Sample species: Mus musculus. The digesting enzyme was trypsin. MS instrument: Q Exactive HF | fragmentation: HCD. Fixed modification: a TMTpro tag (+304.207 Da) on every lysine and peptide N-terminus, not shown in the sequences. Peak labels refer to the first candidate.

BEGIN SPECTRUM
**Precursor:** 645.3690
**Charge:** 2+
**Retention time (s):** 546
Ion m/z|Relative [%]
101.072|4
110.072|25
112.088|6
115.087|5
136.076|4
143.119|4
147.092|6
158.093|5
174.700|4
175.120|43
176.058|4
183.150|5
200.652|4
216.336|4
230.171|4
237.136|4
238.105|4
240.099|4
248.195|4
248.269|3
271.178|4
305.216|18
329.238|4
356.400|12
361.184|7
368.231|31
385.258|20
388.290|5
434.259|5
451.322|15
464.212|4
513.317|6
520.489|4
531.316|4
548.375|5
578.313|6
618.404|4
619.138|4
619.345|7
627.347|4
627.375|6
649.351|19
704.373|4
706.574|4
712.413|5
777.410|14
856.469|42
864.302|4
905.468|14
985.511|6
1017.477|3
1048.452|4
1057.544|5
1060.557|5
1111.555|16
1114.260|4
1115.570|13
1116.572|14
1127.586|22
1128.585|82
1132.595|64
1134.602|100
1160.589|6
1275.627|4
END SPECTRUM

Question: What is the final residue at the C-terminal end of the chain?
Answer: It is arginine (R).

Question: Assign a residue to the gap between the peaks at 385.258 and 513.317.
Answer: The residue matching the gap of 128.059 is glutamine (Q), residue mass 128.059.

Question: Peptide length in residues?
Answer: It has 9 residues.

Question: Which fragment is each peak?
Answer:
* 175.12 = y1
* 385.26 = y3
* 513.32 = y4
* 712.41 = y6
* 856.47 = y8
* 434.26 = b1
* 578.31 = b3
* 649.35 = b4
* 777.41 = b5
* 905.47 = b6
* 158.09 = y1-NH3
* 271.18 = y2-NH3
* 368.23 = y3-NH3
* 101.07 = Q immonium
* 112.09 = R-NH3 immonium
* 305.22 = cleaved tag

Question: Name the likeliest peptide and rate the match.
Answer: EGSAQQPLR (strong)

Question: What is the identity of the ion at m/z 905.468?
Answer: The peak at m/z 905.468 is assigned to b6, which represents the first 6 residues (EGSAQQ), charge 1+.

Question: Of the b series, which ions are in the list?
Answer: b1, b3, b4, b5 and b6.

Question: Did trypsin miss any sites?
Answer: No, none.

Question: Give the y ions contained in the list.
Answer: y1, y3, y4, y6 and y8.